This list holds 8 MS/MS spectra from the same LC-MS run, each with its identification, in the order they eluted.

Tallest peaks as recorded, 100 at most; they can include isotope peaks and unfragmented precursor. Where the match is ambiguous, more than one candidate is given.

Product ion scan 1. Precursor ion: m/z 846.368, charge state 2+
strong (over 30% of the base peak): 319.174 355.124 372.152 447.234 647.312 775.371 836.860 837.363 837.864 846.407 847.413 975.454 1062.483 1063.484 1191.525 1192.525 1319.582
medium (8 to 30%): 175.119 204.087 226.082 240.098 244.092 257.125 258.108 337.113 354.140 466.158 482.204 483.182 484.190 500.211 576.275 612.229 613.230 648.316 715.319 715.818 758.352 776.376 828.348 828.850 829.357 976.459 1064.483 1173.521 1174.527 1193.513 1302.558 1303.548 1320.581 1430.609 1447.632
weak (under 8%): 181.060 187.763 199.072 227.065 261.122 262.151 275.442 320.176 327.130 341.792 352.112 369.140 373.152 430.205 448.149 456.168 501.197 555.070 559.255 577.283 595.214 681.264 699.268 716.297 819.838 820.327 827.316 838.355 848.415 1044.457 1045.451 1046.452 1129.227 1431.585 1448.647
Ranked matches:
* QDQQESEAQAEQGSR at M+1 99%
Backbone bonds with an ion: 12 of 14
Observed mass: 1690.721 Da (M+1 peak)
Order not shown by the fragments: Q1-D2, E7-A8
Peak annotations: 1062.483 (y10) | 837.363 (prec-18^2+i) | 836.860 (prec-18^2) | 1191.525 (y11) | 1063.484 (y10+i) | 647.312 (y6) | 1192.525 (y11+i) | 975.454 (y9) | 775.371 (y7) | 447.234 (y4) | 372.152 (b3) | 355.124 (b3-17) | 319.174 (y3) | 1319.582 (y12) | 837.864 (prec-18^2+2i) | 576.275 (y5) | 612.229 (b5-17) | 1320.581 (y12+i) | 483.182 (b4-17) | 244.092 (b2) | 240.098 (internal-QE-18) | 226.082 (b2-18) | 354.140 (b3-18) | 648.316 (y6+i) | 258.108 (internal-QE) | 976.459 (y9+i) | 1302.558 (y12-17) | 776.376 (y7+i) | 257.125 (internal-QQ) | 1173.521 (y11-18) | 1064.483 (y10+2i) | 1447.632 (y13) | 500.211 (b4) | 715.319 (y13-18^2) | 482.204 (b4-18) | 715.818 (y13-18^2+i) | 613.230 (b5-17+i) | 1174.527 (y11-18+i) | 1430.609 (y13-17) | 175.119 (y1) | 484.190 (b4-17+i) | 1448.647 (y13+i) | 501.197 (internal-DQQE) | 227.065 (b2-17) | 262.151 (y2) | 827.316 (b7-18) | 577.283 (y5+i) | 373.152 (b3+i) | 320.176 (y3+i) | 430.205 (y4-17)

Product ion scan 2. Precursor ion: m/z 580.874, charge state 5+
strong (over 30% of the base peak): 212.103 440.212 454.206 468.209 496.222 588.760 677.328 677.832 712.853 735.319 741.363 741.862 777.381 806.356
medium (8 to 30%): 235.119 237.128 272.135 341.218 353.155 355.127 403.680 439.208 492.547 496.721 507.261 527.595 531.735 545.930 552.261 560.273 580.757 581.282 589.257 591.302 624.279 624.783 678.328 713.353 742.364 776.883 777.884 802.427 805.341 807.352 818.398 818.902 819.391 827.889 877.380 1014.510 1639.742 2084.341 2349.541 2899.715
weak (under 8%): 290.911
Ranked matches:
* VVDHTIHPNPAGDAGATAGGAGGAAGSHPHSN 90%
Backbone bonds with an ion: 15 of 31
Observed mass: 2899.334 Da
Order not shown by the fragments: V1-H7, P8-N9, P10-A11, G12-D13, G26-H28, P29-N32
Peak annotations: 741.363 (b15^2) | 588.760 (y14^2) | 741.862 (b15^2+i) | 677.328 (b13^2) | 677.832 (b13^2+i) | 735.319 (y7) | 712.853 (b14^2) | 806.356 (y8) | 212.103 (internal-PN) | 454.206 (y4) | 496.222 (y11^2) | 777.381 (b16^2+i) | 818.398 (b17-18^2) | 742.364 (b15^2+2i) | 624.279 (y15^2) | 507.261 (b9^2) | 235.119 (internal-HP) | 713.353 (b14^2+i) | 776.883 (b16^2) | 818.902 (b17-18^2+i) | 531.735 (y12^2) | 403.680 (y8^2) | 496.721 (y11^2+i) | 802.427 (b7) | 589.257 (y14^2+i) | 877.380 (y9) | 624.783 (y15^2+i) | 439.208 (y9^2) | 777.884 (b16^2+2i) | 353.155 (internal-AGSH) | 591.302 (b11^2)

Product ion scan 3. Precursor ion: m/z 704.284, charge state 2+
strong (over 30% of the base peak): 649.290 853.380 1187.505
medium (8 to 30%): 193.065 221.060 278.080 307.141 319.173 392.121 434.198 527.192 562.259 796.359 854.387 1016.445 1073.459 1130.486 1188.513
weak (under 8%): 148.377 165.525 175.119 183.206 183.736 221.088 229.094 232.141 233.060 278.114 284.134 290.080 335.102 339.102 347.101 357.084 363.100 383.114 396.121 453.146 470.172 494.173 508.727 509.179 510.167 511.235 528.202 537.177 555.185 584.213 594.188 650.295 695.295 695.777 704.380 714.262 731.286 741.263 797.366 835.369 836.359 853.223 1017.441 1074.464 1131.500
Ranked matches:
* GM[Dioxidation]GGGYGFSQDSGR 85%
* something else 15%
Backbone bonds with an ion: 12 of 13
Observed mass: 1406.553 Da
Order not shown by the fragments: G1-M2
Peak annotations: 853.380 (y8) | 649.290 (y6) | 1187.505 (y12) | 1016.445 (y9) | 796.359 (y7) | 221.060 (b2) | 319.173 (y3) | 854.387 (y8+i) | 1073.459 (y10) | 527.192 (a6) | 193.065 (a2) | 434.198 (y4) | 1130.486 (y11) | 562.259 (y5) | 1188.513 (y12+i) | 392.121 (b5) | 278.080 (b3) | 1017.441 (y9+i) | 537.177 (b6-18) | 335.102 (b4) | 836.359 (y8-17) | 797.366 (y7+i) | 1074.464 (y10+i) | 650.295 (y6+i) | 555.185 (b6) | 232.141 (y2) | 741.263 (b8-18) | 175.119 (y1) | 278.114 (internal-GGY) | 835.369 (y8-18) | 508.727 (y9^2) | 695.777 (prec-17^2)

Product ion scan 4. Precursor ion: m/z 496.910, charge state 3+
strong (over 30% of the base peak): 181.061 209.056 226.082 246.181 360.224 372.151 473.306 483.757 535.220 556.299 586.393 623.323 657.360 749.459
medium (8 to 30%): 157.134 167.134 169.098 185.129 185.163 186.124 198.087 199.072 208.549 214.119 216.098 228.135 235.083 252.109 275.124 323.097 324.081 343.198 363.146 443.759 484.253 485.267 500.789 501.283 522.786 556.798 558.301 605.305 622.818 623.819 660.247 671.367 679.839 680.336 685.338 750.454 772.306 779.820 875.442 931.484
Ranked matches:
* ENDENHYIINVK at M+1 99%
Backbone bonds with an ion: 9 of 11
Observed mass: 1487.708 Da (M+1 peak)
Order not shown by the fragments: D3-E4, V11-K12
Peak annotations: 473.306 (y4) | 749.459 (y6) | 360.224 (y3) | 226.082 (b2-18) | 586.393 (y5) | 246.181 (y2) | 623.323 (y10^2+i) | 556.299 (y9-18^2) | 622.818 (y10^2) | 556.798 (y9-18^2+i) | 443.759 (y7^2) | 500.789 (y8^2) | 680.336 (y11^2+i) | 343.198 (y3-17) | 216.098 (a2) | 679.839 (y11^2) | 623.819 (y10^2+2i)

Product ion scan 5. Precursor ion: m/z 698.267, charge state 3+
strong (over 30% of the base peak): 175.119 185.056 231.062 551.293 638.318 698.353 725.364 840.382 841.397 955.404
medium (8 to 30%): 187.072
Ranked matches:
* DDGEDFDNETDDSSFQTR 90%
Backbone bonds with an ion: 7 of 17
Observed mass: 2091.779 Da
Order not shown by the fragments: G3-T10, F15-T17
Peak annotations: 725.364 (y6) | 840.382 (y7) | 955.404 (y8) | 231.062 (b2) | 638.318 (y5) | 551.293 (y4) | 175.119 (y1) | 187.072 (internal-GE)

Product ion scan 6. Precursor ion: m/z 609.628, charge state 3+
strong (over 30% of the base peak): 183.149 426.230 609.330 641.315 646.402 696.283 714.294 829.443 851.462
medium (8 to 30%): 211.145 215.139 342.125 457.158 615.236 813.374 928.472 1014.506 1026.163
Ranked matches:
* VPDEDSAVYPIYTTEK 90%
Backbone bonds with an ion: 4 of 15
Observed mass: 1825.862 Da
Order not shown by the fragments: V1-A7, P10-I11, Y12-K16
Peak annotations: 851.462 (y7) | 714.294 (b7) | 183.149 (internal-PI-28) | 426.230 (y7^2) | 641.315 (y5) | 696.283 (b7-18) | 813.374 (b8) | 457.158 (internal-PDED) | 211.145 (internal-PI) | 1014.506 (y8)

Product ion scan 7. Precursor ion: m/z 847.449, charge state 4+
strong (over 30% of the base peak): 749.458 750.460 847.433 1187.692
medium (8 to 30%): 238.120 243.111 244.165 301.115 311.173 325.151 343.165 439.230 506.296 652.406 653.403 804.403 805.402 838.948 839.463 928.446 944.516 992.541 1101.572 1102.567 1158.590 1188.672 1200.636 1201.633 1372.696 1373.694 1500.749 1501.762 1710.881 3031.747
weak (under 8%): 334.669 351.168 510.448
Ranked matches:
* DVQPVHQPTVVN[Deamidated]GQPLPASSFPVNQPPPLTPK 85%
* something else 15%
Backbone bonds with an ion: 11 of 31
Observed mass: 3385.767 Da
Order not shown by the fragments: D1-Q3, P4-Q7, P8-V10, N12-G13, P15-L16, P17-F21, P22-Q25, P27-T30, P31-K32
Peak annotations: 749.458 (y7) | 1187.692 (y11) | 750.460 (y7+i) | 1101.572 (b10) | 804.403 (b7) | 1500.749 (b14) | 1200.636 (b11) | 652.406 (y6) | 1102.567 (b10+i) | 1710.881 (b16) | 506.296 (internal-PPPLT) | 1373.694 (b13+i) | 244.165 (y2) | 1501.762 (b14+i) | 439.230 (internal-PVNQ) | 838.948 (y16^2) | 311.173 (internal-PVN) | 805.402 (b7+i) | 325.151 (b3-18) | 343.165 (b3) | 1372.696 (b13) | 1201.633 (b11+i) | 301.115 (internal-N[Deamidated]GQ) | 243.111 (internal-NQ)

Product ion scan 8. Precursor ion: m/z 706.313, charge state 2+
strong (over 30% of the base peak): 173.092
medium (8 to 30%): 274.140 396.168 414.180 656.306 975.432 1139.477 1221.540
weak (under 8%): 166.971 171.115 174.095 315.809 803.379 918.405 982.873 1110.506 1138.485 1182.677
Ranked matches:
* EFHLEFDGYTPG 99%
Backbone bonds with an ion: 7 of 11
Observed mass: 1410.611 Da
Order not shown by the fragments: E1-H3, L4-E5, P11-G12
Peak annotations: 173.092 (y2) | 414.180 (b3) | 975.432 (b8) | 274.140 (y3) | 1221.540 (b10-18) | 656.306 (b5) | 396.168 (b3-18) | 803.379 (b6) | 918.405 (b7) | 174.095 (y2+i) | 1138.485 (b9)

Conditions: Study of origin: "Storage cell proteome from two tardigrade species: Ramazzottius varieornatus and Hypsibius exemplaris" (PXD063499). Species in the dataset: Ramazzottius varieornatus and Hypsibius exemplaris. Enzymatic digestion was performed using trypsin. The instrument was Orbitrap Exploris 480, and the fragmentation method was HCD.